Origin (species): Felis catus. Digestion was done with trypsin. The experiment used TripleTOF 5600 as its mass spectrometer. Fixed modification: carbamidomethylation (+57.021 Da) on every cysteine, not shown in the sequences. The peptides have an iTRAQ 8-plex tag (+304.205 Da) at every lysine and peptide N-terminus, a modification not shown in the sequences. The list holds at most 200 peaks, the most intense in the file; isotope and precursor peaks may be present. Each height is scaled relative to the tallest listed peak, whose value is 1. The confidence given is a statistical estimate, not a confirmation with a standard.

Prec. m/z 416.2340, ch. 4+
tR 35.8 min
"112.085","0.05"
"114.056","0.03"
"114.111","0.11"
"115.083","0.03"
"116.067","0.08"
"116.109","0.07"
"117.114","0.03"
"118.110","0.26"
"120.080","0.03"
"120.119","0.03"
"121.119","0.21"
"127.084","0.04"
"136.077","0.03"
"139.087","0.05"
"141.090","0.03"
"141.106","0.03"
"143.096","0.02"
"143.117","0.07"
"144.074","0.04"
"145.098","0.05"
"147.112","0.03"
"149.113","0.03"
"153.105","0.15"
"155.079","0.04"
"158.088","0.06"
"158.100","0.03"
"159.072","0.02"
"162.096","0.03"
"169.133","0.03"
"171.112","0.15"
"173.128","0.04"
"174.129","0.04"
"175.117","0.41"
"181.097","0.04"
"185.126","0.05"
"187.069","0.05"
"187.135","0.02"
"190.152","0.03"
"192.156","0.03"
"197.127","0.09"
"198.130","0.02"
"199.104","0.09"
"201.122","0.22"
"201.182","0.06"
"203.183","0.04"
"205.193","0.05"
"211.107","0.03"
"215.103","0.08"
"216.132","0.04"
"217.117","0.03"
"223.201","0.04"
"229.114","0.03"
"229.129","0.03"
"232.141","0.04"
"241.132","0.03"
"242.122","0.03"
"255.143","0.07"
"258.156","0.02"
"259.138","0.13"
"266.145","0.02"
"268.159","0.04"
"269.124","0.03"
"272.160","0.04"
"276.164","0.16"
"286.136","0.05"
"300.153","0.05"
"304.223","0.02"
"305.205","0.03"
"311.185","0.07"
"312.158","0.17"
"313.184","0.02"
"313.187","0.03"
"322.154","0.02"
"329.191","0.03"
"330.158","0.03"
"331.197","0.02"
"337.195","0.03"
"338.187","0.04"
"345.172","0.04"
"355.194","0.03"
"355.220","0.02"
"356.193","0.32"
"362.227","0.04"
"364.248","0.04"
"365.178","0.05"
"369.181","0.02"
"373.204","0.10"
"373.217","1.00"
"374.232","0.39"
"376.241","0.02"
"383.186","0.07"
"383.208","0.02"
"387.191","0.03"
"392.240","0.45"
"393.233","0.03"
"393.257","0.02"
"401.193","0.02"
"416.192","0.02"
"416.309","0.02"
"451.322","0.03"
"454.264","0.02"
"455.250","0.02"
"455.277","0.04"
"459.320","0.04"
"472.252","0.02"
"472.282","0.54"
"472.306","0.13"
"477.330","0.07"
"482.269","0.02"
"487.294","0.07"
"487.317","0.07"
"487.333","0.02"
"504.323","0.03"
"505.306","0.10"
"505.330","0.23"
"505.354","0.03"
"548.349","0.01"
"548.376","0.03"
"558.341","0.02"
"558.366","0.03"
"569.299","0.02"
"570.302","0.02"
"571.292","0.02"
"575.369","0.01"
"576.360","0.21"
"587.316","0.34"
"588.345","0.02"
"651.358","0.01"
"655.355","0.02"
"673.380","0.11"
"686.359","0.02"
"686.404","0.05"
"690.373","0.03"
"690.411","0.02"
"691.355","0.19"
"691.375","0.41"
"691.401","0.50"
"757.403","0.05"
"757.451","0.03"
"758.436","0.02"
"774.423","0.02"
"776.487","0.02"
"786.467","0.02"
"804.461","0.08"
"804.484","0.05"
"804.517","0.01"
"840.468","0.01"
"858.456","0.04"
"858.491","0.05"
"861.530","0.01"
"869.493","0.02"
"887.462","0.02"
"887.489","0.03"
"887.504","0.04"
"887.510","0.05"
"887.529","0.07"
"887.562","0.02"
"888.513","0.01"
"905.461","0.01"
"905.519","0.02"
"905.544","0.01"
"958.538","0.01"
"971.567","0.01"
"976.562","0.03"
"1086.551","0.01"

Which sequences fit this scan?
1. SLADLTAVDVPTR | 0.99

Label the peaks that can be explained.
m/z 112.085: imm R-NH3
m/z 114.111: tag reporter
m/z 116.109: tag reporter
m/z 117.114: tag reporter
m/z 118.110: tag reporter
m/z 120.119: tag reporter
m/z 121.119: tag reporter
m/z 143.117: internal AV-CO
m/z 158.088: y1-NH3
m/z 169.133: internal VP-CO
m/z 171.112: internal AV
m/z 175.117: y1
m/z 185.126: internal LA
m/z 187.069: internal AD
m/z 197.127: internal VP
m/z 198.130: internal VP M+1
m/z 258.156: y2-H2O
m/z 259.138: y2-NH3
m/z 272.160: internal TAV
m/z 276.164: y2
m/z 286.136: internal AVD
m/z 300.153: internal LAD
m/z 356.193: y3-NH3
m/z 364.248: a1
m/z 373.217: y3
m/z 392.240: b1
m/z 455.250: y4-NH3
m/z 472.282: y4
m/z 477.330: a2
m/z 487.317: b2-H2O
m/z 505.330: b2
m/z 548.376: a3
m/z 558.341: b3-H2O
m/z 569.299: y5-H2O
m/z 570.302: y11-H2O^2
m/z 576.360: b3
m/z 587.316: y5
m/z 673.380: b4-H2O
m/z 691.401: b4
m/z 757.403: y7
m/z 786.467: b5-H2O
m/z 804.484: b5
m/z 858.456: y8
m/z 887.510: b6-H2O
m/z 888.513: b6-H2O M+1
m/z 905.519: b6
m/z 958.538: b7-H2O
m/z 976.562: b7
m/z 1086.551: y10

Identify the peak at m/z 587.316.
The peak at m/z 587.316 is y5: the last 5 residues (DVPTR), charge 1+.

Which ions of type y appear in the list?
y1, y2, y3, y4, y5, y7, y8 and y10.

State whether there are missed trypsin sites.
None were missed.

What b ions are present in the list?
b1, b2, b3, b4, b5, b6 and b7.